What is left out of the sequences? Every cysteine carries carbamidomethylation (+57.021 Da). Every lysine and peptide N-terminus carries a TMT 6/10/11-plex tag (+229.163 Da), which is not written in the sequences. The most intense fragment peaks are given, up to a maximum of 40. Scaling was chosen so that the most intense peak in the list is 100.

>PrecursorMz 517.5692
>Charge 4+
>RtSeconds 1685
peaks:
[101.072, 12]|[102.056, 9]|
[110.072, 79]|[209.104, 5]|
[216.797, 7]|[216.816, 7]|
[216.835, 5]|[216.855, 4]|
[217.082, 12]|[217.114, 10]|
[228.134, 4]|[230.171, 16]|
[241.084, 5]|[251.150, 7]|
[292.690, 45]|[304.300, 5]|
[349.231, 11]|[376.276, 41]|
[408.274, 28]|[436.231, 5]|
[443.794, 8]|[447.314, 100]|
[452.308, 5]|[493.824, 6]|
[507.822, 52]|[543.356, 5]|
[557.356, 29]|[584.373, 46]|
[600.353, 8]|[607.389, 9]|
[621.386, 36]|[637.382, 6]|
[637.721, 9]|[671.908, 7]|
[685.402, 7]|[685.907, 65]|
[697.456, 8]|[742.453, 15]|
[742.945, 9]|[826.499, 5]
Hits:
1. KLDAQVQELHAK: confident, 99%
PTMs: only the fixed ones
Chemical formula: C84[13C]12H162N21[15N]3O25
Precursor error: +1.0 ppm
Intensity explained: 82%
Backbone bonds with an ion: 9 of 11
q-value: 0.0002
Measured neutral mass: 2066.248 Da
Order not shown by the fragments: K1-D3
Fragment annotation: [(447.314, "y2"), (110.072, "imm. H"), (685.907, "b8++"), (507.822, "b5++"), (584.373, "y3"), (292.690, "y3++"), (376.276, "y1"), (621.386, "b7++"), (557.356, "b6++"), (408.274, "b3++"), (230.171, "tag ion"), (742.453, "b9++"), (101.072, "imm. Q"), (349.231, "y4++"), (102.056, "imm. E"), (697.456, "y4"), (443.794, "b4++"), (251.150, "int. LH"), (826.499, "y5"), (209.104, "int. HA"), (228.134, "int. QV")]

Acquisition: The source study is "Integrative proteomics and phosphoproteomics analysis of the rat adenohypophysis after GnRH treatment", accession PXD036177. Sample source (organism): Rattus norvegicus. Sample details: material: adenohypophysis; multiplexed conditions: negative control and GnRH (gonadorelin) treated. The proteins had been digested by trypsin. Acquisition details: instrument Q Exactive HF, fragmentation HCD.